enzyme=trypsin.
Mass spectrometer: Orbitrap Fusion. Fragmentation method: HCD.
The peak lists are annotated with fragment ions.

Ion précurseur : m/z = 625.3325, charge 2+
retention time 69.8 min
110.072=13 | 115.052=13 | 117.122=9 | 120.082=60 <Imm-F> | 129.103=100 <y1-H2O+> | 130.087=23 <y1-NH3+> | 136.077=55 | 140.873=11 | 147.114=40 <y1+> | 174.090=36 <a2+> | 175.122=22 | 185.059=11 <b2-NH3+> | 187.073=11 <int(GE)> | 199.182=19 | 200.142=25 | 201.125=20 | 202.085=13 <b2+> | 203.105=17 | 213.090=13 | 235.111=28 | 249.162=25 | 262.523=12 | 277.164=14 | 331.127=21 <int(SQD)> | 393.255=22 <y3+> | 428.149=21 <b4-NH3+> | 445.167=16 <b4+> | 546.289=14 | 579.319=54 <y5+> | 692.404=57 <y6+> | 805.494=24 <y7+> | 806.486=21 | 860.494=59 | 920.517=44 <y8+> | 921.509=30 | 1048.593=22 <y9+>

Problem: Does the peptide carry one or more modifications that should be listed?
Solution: None to report.

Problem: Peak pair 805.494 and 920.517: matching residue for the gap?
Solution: Gap: 115.023 | Match: aspartate (D) | Residue mass: 115.027

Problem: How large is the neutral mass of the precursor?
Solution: It comes to 1248.650 Da, via (m/z − 1.00728) × 2.

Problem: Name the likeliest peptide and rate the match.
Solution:
  NSQDILGEFVK	99%

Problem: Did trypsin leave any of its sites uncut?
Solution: Missed sites: 0.